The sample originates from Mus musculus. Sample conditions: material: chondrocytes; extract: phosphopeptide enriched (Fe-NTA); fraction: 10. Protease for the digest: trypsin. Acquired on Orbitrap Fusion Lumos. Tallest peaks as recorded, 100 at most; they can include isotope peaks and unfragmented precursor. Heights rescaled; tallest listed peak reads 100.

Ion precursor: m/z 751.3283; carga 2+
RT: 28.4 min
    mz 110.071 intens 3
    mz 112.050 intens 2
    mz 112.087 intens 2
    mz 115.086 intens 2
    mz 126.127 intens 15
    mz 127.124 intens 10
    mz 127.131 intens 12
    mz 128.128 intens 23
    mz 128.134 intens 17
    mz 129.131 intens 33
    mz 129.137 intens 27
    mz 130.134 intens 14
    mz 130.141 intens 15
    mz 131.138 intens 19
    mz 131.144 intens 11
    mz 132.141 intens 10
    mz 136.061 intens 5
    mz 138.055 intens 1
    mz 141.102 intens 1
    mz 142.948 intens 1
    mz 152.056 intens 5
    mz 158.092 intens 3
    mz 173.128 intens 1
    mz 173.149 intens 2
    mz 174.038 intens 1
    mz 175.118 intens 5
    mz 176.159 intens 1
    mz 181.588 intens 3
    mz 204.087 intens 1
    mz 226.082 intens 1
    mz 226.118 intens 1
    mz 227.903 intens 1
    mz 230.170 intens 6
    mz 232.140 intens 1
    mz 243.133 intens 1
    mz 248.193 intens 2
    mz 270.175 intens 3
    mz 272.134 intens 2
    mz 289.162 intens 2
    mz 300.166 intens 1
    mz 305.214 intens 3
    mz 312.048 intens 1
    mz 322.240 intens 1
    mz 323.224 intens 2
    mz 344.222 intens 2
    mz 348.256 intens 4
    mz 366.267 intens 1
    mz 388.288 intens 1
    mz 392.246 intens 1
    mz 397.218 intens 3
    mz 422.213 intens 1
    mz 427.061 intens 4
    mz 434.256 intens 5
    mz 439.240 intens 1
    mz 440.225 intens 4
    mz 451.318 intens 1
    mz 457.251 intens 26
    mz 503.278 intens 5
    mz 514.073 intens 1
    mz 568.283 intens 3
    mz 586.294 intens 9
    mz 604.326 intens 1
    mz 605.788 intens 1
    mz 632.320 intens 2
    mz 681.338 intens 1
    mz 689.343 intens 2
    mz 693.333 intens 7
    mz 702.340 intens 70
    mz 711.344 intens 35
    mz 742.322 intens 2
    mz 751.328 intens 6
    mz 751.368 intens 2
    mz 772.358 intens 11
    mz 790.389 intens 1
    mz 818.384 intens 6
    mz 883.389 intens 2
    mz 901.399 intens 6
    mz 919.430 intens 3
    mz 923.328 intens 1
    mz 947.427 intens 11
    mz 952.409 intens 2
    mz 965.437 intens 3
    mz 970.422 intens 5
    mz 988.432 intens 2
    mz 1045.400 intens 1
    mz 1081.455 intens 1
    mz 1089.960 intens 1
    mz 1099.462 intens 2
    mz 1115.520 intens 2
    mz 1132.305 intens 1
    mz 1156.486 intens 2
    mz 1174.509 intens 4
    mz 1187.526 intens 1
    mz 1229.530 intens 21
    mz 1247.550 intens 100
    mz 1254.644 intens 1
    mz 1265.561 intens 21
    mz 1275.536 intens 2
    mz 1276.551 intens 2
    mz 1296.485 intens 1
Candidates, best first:
  [+304.2071]-ES[+79.9663]EGEEPAGGR (confident, 99%)
PTMs: a TMTpro tag on the N-terminus and phosphorylation on S2
Chemical formula: C51[13C]7H94N15[15N]2O27P
Theoretical neutral mass: 1500.6418 Da
Precursor error: +0.1 ppm
Cleavages seen: 8 of 10
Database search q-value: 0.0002
Species: Mus musculus
Observed mass: 1500.642 Da
Order not fixed by the main ion series: G4-E5, P7-A8
Peak assignments: 702.34 [precursor-H3PO4++], 129.13 [reporter], 129.14 [reporter], 457.25 [y5+], 128.13 [reporter], 131.14 [reporter], 128.13 [reporter], 130.14 [reporter], 126.13 [reporter], 130.13 [reporter], 127.13 [reporter], 772.36 [y8+], 947.43 [b6-H3PO4+], 131.14 [reporter], 127.12 [reporter], 132.14 [reporter], 586.29 [y6+], 818.38 [b5-H3PO4+], 901.40 [y9+], 751.33 [precursor++], 175.12 [y1+], 434.26 [b1+], 970.42 [y10-H3PO4+], 503.28 [b2-H3PO4+], 440.23 [y5-NH3+], 158.09 [y1-NH3+], 305.21 [tag ion], 568.28 [y6-H2O+], 272.13 [y3-NH3+], 883.39 [y9-H2O+], 289.16 [y3+], 112.09 [imm(R-NH3)], 689.34 [b4-H3PO4+], 1115.52 [b8-H3PO4+], 632.32 [b3-H3PO4+], 742.32 [precursor-H2O++], 226.12 [int PAG], 1045.40 [b6+], 232.14 [y2+]